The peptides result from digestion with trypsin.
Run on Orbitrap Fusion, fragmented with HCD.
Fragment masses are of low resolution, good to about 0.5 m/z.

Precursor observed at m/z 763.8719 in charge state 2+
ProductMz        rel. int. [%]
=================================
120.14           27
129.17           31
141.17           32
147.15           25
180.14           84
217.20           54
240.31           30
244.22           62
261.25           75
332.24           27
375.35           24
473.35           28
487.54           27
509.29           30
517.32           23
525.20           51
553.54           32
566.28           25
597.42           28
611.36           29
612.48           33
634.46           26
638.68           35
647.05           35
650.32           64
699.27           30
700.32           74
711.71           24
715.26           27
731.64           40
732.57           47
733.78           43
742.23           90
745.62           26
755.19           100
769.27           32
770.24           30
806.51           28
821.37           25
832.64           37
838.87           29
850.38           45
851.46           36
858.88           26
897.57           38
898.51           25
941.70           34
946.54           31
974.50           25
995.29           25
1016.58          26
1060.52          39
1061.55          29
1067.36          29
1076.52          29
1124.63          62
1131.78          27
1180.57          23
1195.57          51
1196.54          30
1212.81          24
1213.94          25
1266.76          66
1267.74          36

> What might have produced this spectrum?
- IM(ox)AAGGLQMIGSM(ox)SK, probability 95%
- IM(ox)AAGGLQM(ox)IGSMSK, probability 5%
Same sequence; the site is what is uncertain.

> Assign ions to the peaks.
129.17 -> y1-H2O, 147.15 -> y1, 261.25 -> b2, 332.24 -> b3, 375.35 -> a4, 517.32 -> b6, 525.20 -> y5, 755.19 -> prec-H2O++, 897.57 -> y8, 898.51 -> y8 isotope, 1124.63 -> y11, 1195.57 -> y12, 1196.54 -> y12 isotope, 1266.76 -> y13, 1267.74 -> y13 isotope

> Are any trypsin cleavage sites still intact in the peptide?
Zero.